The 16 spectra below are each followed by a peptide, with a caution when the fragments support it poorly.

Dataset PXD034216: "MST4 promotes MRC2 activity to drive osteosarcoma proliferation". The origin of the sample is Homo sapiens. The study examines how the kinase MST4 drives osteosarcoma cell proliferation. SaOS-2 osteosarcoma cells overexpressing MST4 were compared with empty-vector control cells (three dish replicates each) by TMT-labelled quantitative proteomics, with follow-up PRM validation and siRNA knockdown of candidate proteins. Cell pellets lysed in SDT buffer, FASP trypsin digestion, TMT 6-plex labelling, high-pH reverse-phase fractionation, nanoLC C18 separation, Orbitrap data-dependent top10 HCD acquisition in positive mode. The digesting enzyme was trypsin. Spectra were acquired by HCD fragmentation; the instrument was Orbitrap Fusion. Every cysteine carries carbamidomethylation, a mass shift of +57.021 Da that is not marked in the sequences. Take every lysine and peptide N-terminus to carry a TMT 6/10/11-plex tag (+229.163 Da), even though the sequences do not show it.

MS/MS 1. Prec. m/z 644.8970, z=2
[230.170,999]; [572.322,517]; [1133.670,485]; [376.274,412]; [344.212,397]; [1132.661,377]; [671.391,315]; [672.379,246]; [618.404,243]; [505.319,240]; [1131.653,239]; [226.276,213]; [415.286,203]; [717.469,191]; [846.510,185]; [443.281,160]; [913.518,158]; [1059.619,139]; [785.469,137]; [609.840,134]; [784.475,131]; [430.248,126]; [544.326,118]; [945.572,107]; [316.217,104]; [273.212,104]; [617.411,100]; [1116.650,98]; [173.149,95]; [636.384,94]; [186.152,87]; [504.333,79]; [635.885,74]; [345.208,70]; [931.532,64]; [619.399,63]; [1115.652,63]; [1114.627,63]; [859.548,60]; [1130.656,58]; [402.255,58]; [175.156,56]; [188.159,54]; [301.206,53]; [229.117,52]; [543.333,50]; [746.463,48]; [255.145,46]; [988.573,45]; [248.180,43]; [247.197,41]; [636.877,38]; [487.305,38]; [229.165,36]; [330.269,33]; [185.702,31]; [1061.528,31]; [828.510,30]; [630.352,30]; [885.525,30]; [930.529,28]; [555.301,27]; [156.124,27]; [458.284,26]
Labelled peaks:
376.27,y1 +K
504.33,y2 +Q
617.41,y3 +I
746.46,y4 +E
859.55,y5 +L
988.57,y6 +E
301.21,b1 +A
430.25,b2 +E
543.33,b3 +L
672.38,b4 +E
785.47,b5 +I
913.52,b6 +Q
487.31,y2-NH3
273.21,a1
402.26,a2
885.53,a6
635.89,precursor-H2O^2
636.38,precursor-NH3^2
230.17,tag ion
Match: AELEIQK
P(correct): 0.50
Competing matches: AELELQK [0.50]

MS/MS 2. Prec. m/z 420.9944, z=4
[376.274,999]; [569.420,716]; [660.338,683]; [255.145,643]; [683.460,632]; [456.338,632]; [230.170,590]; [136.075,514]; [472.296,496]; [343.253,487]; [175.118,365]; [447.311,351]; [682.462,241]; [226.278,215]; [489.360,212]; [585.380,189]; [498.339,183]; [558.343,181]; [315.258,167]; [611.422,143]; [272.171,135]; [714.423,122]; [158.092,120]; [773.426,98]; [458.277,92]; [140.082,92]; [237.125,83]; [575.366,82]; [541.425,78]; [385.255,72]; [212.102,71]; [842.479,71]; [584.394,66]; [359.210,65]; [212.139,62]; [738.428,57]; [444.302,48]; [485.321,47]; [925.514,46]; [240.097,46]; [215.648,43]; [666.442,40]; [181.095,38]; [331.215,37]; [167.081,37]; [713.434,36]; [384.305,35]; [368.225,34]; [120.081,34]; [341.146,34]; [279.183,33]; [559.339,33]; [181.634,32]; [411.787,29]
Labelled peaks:
376.27,y1 +K
447.31,y2 +A
575.37,y3 +Q
738.43,y4 +Y
343.25,b1 +L
472.30,b2 +E
585.38,b3 +L
714.42,b4 +E
842.48,b5 +Q
215.65,y2-NH3^2
558.34,y3-NH3
925.51,b6-H2O
315.26,a1
444.30,a2
136.08,Y immonium
230.17,tag ion
Match: LELEQTYQAK
P(correct): 0.99
Competing matches: nothing close
Mods: only the fixed ones

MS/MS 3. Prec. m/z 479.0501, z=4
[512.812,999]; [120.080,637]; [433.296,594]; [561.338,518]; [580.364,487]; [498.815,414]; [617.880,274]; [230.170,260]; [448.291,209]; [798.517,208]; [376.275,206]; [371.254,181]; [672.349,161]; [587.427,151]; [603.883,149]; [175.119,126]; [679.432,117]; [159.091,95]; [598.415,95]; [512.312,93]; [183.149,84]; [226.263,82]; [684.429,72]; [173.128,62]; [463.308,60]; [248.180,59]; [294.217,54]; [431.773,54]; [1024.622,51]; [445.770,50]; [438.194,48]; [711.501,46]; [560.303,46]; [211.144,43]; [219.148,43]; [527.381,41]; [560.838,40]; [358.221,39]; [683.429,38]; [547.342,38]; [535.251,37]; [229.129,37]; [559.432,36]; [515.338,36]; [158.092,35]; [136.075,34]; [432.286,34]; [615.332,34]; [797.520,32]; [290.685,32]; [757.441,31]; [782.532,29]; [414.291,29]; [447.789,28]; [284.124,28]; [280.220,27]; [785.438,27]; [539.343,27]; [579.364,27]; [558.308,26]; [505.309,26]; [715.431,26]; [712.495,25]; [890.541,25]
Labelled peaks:
376.28,y1 +K
433.30,y2 +G
580.36,y3 +F
290.69,y3^2
679.43,y4 +V
587.43,b1 +K
294.22,b1^2
371.25,b3^2 +PG
448.29,b5^2 +PG
1024.62,b6 +E
512.81,b6^2
561.34,b7^2 +P
617.88,b8^2 +L
559.43,a1
183.15,internal PL-CO
211.14,internal PL
284.12,internal PGE
438.19,internal PGPGE
535.25,internal PGPGEP
120.08,F immonium
230.17,tag ion
Match: KPGPGEPLVFGK
P(correct): 0.99
Competing matches: nothing close
Mods: only the fixed ones

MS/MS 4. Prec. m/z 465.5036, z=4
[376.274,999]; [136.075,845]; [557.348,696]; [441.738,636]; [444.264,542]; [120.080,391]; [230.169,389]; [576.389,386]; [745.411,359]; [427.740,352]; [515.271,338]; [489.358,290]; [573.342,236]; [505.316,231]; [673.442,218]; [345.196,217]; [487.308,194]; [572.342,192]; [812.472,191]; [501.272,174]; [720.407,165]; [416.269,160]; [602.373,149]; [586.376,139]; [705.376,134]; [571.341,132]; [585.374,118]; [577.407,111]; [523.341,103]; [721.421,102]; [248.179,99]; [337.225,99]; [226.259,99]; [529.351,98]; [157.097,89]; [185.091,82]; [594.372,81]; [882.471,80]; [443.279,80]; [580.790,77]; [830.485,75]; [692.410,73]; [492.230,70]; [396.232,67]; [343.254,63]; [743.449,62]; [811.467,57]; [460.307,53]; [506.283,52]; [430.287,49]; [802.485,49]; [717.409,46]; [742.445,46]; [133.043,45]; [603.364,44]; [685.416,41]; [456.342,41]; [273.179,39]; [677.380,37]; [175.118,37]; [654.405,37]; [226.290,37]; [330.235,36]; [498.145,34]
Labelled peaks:
376.27,y1 +K
505.32,y2 +E
602.37,y3 +P
343.25,b1 +L
456.34,b2 +L
585.37,b3 +E
745.41,b4 +C
882.47,b5 +H
441.74,b5^2
515.27,b6^2 +F
580.79,b7^2 +M
487.31,y2-H2O
120.08,F immonium
133.04,C(cam) immonium
230.17,tag ion
Match: LLECHFMPPEK
P(correct): 0.99
Competing matches: nothing close
Mods: only the fixed ones

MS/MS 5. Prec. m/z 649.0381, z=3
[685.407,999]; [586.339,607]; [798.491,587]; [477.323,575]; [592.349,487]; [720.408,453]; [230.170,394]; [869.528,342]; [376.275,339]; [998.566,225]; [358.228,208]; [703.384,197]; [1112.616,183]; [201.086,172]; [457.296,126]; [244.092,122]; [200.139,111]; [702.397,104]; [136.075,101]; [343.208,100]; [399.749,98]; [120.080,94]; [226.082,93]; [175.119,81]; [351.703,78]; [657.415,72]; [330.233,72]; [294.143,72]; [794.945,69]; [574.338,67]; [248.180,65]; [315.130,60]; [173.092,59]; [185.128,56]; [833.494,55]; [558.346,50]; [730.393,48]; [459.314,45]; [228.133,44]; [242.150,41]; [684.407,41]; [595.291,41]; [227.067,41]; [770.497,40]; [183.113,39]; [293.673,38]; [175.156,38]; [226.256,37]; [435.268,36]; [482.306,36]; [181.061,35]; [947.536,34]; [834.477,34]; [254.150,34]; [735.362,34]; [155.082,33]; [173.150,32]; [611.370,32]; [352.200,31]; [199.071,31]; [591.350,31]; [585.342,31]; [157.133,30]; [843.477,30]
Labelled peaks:
376.28,y1 +K
477.32,y2 +T
592.35,y3 +D
720.41,y4 +Q
833.49,y5 +I
947.54,y6 +N
358.23,b1 +Q
457.30,b2 +V
586.34,b3 +E
685.41,b4 +V
798.49,b5 +L
869.53,b6 +A
998.57,b7 +E
1112.62,b8 +N
459.31,y2-H2O
574.34,y3-H2O
702.40,y4-H2O
703.38,y4-NH3
351.70,y4-H2O^2
330.23,a1
558.35,a3
657.42,a4
770.50,a5
157.13,internal LA-CO
173.09,internal AE-CO
185.13,internal LA
200.14,internal NI-CO
201.09,internal AE
226.08,internal EN-H2O
228.13,internal NI
242.15,internal IQ
244.09,internal EN
315.13,internal AEN
230.17,tag ion
Match: QVEVLAENIQDTK
P(correct): 0.99
Competing matches: nothing close
Mods: only the fixed ones

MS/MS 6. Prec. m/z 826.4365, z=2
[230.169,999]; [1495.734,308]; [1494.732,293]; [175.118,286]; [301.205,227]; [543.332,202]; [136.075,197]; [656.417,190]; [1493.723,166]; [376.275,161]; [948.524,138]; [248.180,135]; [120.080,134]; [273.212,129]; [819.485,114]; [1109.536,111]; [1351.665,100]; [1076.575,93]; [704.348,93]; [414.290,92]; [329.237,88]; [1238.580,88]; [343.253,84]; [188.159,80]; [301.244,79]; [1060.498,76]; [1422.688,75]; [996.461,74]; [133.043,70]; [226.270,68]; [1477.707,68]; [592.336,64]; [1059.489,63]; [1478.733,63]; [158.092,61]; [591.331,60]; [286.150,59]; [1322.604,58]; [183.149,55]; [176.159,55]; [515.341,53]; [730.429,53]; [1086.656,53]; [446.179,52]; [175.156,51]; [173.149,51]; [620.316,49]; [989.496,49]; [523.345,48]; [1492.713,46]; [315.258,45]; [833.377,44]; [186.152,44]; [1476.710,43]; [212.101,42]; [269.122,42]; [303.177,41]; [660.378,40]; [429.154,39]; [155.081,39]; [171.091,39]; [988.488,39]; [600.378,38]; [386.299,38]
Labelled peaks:
175.12,y1 +R
303.18,y2 +Q
704.35,y5 +QLC
996.46,y7 +YE
1109.54,y8 +L
1238.58,y9 +E
1351.67,y10 +L
301.21,b1 +A
414.29,b2 +L
543.33,b3 +E
656.42,b4 +L
819.49,b5 +Y
948.52,b6 +E
1076.58,b7 +Q
158.09,y1-NH3
286.15,y2-NH3
446.18,y3-NH3
273.21,a1
386.30,a2
515.34,a3
133.04,C(cam) immonium
136.08,Y immonium
230.17,tag ion
Match: ALELYEQLCQR
P(correct): 0.99
Competing matches: nothing close
Mods: only the fixed ones

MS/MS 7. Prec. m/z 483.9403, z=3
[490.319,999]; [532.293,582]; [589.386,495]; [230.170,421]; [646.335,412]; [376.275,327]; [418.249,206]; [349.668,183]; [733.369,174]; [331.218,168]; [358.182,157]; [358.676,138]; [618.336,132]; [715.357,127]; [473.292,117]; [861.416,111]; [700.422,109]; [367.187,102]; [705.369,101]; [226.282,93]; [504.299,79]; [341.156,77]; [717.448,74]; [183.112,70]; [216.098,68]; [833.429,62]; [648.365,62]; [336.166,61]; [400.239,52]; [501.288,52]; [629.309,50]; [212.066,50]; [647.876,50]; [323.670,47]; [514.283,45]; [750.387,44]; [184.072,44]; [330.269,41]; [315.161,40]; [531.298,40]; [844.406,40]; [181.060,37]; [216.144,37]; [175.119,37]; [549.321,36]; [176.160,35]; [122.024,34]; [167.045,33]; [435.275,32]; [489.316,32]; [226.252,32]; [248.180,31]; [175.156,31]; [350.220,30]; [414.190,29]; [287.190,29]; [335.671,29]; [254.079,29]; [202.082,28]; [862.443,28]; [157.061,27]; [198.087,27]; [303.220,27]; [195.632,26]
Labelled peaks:
376.28,y1 +K
490.32,y2 +N
589.39,y3 +V
717.45,y4 +Q
331.22,b1 +T
418.25,b2 +S
532.29,b3 +N
646.34,b4 +N
733.37,b5 +S
473.29,y2-NH3
700.42,y4-NH3
400.24,b2-H2O
514.28,b3-H2O
629.31,b4-NH3
715.36,b5-H2O
844.41,b6-NH3
303.22,a1
504.30,a3
618.34,a4
705.37,a5
184.07,internal SN-H2O
198.09,internal SQ-H2O
202.08,internal SN
216.10,internal SQ
230.17,tag ion
Match: TSNNSQVNK
P(correct): 0.99
Competing matches: nothing close
Mods: only the fixed ones

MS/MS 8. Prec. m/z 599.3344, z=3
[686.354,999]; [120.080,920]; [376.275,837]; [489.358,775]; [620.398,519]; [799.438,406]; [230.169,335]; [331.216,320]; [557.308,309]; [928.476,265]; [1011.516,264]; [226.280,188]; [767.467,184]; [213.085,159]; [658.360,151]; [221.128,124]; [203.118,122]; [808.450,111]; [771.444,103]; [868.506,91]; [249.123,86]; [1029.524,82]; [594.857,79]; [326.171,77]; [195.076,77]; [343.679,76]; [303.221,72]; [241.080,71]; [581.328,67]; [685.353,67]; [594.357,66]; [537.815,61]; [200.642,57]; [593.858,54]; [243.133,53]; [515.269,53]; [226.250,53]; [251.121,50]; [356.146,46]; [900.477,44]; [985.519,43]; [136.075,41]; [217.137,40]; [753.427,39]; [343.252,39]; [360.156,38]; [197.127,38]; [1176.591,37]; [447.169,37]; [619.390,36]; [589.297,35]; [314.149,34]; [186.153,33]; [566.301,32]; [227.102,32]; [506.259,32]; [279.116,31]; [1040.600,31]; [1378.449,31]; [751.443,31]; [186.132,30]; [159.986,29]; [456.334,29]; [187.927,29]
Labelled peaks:
376.28,y1 +K
489.36,y2 +L
620.40,y3 +M
767.47,y4 +F
868.51,y5 +T
331.22,b1 +T
557.31,b3 +PE
686.35,b4 +E
799.44,b5 +L
928.48,b6 +E
1029.52,b7 +T
1176.59,b8 +F
1011.52,b7-H2O
303.22,a1
658.36,a4
771.44,a5
221.13,internal TF-CO
227.10,internal PE
243.13,internal EL
249.12,internal TF
251.12,internal FM-CO
279.12,internal FM
356.15,internal PEE
120.08,F immonium
230.17,tag ion
Match: TPEELETFMLK
P(correct): 0.99
Competing matches: nothing close
Mods: only the fixed ones

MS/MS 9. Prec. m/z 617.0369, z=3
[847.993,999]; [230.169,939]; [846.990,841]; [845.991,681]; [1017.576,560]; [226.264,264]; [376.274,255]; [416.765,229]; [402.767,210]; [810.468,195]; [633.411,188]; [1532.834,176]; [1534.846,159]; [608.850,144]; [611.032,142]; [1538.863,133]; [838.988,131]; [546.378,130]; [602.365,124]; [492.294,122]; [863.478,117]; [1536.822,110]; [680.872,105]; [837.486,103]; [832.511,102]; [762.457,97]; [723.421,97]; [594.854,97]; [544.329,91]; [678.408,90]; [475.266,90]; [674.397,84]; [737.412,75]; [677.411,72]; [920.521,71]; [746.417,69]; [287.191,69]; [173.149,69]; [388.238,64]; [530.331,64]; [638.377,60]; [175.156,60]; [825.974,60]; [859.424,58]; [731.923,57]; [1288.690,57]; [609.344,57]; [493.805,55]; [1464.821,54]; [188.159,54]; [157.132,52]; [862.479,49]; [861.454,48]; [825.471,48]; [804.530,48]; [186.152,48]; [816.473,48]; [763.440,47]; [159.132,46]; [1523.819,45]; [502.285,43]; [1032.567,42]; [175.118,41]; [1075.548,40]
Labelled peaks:
376.27,y1 +K
546.38,y3 +GL
633.41,y4 +S
762.46,y5 +E
920.52,y7 +GT
1017.58,y8 +P
287.19,b1 +G
388.24,b2 +T
475.27,b3 +S
416.77,b4^2 +K
493.81,b6^2 +PG
544.33,b7^2 +T
608.85,b8^2 +E
680.87,b10^2 +SG
737.41,b11^2 +L
611.03,precursor-H2O^3
230.17,tag ion
Match: GTSKPGTESGLK
P(correct): 0.99
Competing matches: nothing close
Mods: only the fixed ones

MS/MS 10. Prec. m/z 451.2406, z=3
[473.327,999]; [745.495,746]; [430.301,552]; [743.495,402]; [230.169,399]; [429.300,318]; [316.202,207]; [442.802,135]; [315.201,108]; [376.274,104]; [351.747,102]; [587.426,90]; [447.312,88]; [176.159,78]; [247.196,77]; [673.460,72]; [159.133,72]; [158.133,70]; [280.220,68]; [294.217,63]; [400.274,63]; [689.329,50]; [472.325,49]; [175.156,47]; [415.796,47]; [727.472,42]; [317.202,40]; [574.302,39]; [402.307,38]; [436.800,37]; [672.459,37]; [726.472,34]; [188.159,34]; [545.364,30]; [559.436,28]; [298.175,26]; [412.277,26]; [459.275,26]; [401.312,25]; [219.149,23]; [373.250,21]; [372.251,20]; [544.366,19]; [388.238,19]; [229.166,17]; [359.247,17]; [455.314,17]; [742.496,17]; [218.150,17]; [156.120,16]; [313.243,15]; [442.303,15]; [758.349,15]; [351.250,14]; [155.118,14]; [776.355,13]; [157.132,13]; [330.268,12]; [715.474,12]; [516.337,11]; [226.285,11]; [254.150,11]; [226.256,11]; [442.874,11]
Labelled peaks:
376.27,y1 +K
447.31,y2 +A
317.20,b1 +S
388.24,b2 +A
459.28,b3 +A
574.30,b4 +D
689.33,b5 +D
776.36,b6 +S
359.25,y1-NH3
429.30,y2-H2O
758.35,b6-H2O
230.17,tag ion
Match: SAADDSEAK
P(correct): 0.90
Competing matches: nothing close
Mods: only the fixed ones

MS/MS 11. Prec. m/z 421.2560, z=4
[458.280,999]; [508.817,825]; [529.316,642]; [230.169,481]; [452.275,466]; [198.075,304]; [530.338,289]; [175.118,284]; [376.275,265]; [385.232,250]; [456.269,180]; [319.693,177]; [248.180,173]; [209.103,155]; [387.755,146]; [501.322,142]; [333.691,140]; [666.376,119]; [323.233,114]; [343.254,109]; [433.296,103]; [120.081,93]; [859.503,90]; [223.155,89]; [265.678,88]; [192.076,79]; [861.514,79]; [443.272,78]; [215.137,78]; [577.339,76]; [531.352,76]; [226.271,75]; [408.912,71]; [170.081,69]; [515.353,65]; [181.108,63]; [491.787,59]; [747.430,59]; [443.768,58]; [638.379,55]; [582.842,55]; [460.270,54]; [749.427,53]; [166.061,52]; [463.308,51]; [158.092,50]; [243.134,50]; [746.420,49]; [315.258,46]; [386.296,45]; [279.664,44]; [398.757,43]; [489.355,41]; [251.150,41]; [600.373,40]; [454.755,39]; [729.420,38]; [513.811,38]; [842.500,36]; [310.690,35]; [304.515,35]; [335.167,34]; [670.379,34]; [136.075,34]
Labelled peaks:
175.12,y1 +R
323.23,y3^2 +LK
387.76,y4^2 +E
452.28,y5^2 +E
508.82,y6^2 +I
385.23,y7^3 +H
408.91,y8^3 +A
670.38,y9^2 +D
343.25,b1 +L
458.28,b2 +D
529.32,b3 +A
666.38,b4 +H
333.69,b4^2
454.76,b6^2 +IE
158.09,y1-NH3
515.35,y2-NH3
443.27,y5-H2O^2
315.26,a1
501.32,a3
638.38,a4
181.11,internal AH-CO
209.10,internal AH
215.14,internal IE-CO
223.16,internal HI-CO
243.13,internal IE
251.15,internal HI
230.17,tag ion
Match: LDAHIEELKR
P(correct): 0.99
Competing matches: nothing close
Mods: only the fixed ones

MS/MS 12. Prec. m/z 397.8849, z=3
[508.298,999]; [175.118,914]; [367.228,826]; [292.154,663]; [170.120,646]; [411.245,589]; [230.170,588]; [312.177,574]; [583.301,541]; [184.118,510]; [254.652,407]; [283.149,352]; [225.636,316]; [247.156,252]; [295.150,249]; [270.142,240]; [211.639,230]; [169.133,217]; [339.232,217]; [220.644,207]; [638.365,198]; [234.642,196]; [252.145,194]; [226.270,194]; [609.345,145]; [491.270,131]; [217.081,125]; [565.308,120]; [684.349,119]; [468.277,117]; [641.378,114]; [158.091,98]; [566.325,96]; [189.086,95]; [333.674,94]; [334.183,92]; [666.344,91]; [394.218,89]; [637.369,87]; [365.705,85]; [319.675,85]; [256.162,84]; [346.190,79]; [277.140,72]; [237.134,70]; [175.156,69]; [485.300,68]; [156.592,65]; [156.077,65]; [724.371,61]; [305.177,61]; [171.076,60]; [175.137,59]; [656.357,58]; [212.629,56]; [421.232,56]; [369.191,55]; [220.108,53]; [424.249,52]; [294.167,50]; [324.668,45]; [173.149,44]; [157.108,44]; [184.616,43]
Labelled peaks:
175.12,y1 +R
312.18,y2 +H
156.59,y2^2
411.25,y3 +V
508.30,y4 +P
254.65,y4^2
609.35,y5 +T
305.18,y5^2
724.37,y6 +D
367.23,b1 +H
184.12,b1^2
468.28,b2 +T
234.64,b2^2
583.30,b3 +D
292.15,b3^2
684.35,b4 +T
157.11,y1-H2O
158.09,y1-NH3
294.17,y2-H2O
295.15,y2-NH3
394.22,y3-NH3
491.27,y4-NH3
225.64,b2-H2O^2
283.15,b3-H2O^2
666.34,b4-H2O
333.67,b4-H2O^2
339.23,a1
656.36,a4
189.09,internal TD-CO
217.08,internal TD
237.13,internal VH
230.17,tag ion
Match: HTDTPVHR
P(correct): 0.99
Competing matches: nothing close
Mods: only the fixed ones

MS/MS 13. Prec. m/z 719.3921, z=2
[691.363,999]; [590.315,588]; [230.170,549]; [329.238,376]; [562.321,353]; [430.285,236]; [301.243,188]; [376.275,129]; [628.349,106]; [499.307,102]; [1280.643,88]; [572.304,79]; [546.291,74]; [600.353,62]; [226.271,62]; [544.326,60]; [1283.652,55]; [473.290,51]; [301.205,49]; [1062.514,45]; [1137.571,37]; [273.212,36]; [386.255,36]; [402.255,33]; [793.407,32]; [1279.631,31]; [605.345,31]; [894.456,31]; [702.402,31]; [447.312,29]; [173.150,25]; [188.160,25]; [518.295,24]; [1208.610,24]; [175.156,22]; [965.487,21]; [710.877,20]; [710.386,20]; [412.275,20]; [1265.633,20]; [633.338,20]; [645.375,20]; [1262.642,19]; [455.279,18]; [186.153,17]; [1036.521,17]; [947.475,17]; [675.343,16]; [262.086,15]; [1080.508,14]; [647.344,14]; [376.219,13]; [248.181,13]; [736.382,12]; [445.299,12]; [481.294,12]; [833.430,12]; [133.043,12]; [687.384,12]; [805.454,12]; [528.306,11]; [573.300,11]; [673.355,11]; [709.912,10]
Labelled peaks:
376.28,y1 +K
605.35,y3 +ND
736.38,y4 +M
793.41,y5 +G
894.46,y6 +T
965.49,y7 +A
1036.52,y8 +A
1137.57,y9 +T
301.21,b1 +A
402.26,b2 +T
473.29,b3 +A
544.33,b4 +A
645.38,b5 +T
702.40,b6 +G
833.43,b7 +M
947.48,b8 +N
1062.51,b9 +D
455.28,b3-H2O
273.21,a1
445.30,a3
710.39,precursor-H2O^2
710.88,precursor-NH3^2
230.17,tag ion
Match: ATAATGMNDK
P(correct): 0.90
Competing matches: nothing close
Mods: only the fixed ones

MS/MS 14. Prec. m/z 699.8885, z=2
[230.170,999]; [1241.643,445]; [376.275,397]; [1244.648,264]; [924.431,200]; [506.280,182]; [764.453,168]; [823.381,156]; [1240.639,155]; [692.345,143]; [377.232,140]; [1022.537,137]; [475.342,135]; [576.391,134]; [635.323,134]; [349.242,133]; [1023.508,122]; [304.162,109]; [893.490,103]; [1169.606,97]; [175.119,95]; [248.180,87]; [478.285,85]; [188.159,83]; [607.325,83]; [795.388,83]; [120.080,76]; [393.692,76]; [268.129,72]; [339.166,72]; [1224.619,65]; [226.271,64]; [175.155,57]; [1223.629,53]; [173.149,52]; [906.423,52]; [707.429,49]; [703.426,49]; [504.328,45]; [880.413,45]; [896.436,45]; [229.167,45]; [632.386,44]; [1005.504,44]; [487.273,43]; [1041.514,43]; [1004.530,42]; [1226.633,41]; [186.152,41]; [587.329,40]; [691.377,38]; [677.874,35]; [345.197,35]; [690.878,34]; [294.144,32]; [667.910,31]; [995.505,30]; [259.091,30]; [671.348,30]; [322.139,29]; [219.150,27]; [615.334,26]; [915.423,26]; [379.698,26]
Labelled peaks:
376.28,y1 +K
475.34,y2 +V
576.39,y3 +T
707.43,y4 +M
764.45,y5 +G
893.49,y6 +E
1022.54,y7 +E
506.28,b2 +FE
635.32,b3 +E
692.35,b4 +G
823.38,b5 +M
924.43,b6 +T
1023.51,b7 +V
1004.53,y7-H2O
906.42,b6-H2O
349.24,a1
478.29,a2
607.33,a3
795.39,a5
896.44,a6
995.51,a7
690.88,precursor-H2O^2
691.38,precursor-NH3^2
259.09,internal EE
120.08,F immonium
230.17,tag ion
Match: FEEGMTVK
P(correct): 0.99
Competing matches: nothing close
Mods: only the fixed ones

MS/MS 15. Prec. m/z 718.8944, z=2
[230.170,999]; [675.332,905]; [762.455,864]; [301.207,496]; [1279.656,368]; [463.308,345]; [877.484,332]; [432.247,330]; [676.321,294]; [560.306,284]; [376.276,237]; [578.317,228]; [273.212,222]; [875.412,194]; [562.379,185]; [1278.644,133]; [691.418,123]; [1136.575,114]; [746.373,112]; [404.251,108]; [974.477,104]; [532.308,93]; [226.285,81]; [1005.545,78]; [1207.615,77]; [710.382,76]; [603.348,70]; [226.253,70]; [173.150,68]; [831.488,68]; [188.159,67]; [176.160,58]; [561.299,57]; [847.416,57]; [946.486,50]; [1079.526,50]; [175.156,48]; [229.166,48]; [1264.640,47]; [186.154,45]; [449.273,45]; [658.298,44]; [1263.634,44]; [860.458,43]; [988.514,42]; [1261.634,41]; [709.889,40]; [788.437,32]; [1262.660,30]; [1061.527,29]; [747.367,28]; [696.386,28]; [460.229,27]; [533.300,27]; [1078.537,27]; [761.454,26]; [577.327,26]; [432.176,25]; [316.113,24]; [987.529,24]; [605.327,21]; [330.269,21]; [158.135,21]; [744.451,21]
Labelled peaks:
376.28,y1 +K
463.31,y2 +S
562.38,y3 +V
691.42,y4 +E
762.46,y5 +A
877.48,y6 +D
1005.55,y7 +Q
1136.58,y8 +M
301.21,b1 +A
432.25,b2 +M
560.31,b3 +Q
675.33,b4 +D
746.37,b5 +A
875.41,b6 +E
974.48,b7 +V
744.45,y5-H2O
860.46,y6-NH3
987.53,y7-H2O
988.51,y7-NH3
273.21,a1
404.25,a2
532.31,a3
847.42,a6
946.49,a7
709.89,precursor-H2O^2
710.38,precursor-NH3^2
316.11,internal DAE
230.17,tag ion
Match: AMQDAEVSK
P(correct): 0.99
Competing matches: nothing close
Mods: only the fixed ones

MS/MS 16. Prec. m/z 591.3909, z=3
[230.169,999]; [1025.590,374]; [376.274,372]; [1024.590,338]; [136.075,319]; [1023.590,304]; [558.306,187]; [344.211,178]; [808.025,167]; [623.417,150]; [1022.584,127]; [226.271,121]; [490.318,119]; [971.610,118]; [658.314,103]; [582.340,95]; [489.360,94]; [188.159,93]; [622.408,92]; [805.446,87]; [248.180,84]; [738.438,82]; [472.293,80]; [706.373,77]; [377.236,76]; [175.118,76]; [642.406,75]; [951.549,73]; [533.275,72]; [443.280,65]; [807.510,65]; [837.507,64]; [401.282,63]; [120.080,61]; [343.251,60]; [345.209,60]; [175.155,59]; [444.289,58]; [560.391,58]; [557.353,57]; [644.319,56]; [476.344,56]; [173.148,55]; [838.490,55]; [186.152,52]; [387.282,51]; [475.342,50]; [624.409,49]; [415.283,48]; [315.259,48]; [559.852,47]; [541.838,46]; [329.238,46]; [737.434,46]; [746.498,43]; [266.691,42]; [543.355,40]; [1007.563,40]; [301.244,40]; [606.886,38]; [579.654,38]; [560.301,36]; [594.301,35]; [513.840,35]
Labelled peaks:
376.27,y1 +K
489.36,y2 +I
560.39,y3 +A
746.50,y5 +SV
971.61,y7 +PQ
343.25,b1 +L
401.28,b3^2 +TK
513.84,b5^2 +PQ
557.35,b6^2 +S
606.89,b7^2 +V
642.41,b8^2 +A
315.26,a1
230.17,tag ion
Match: LTKPQSVAIK
P(correct): 0.99
Competing matches: nothing close
Mods: only the fixed ones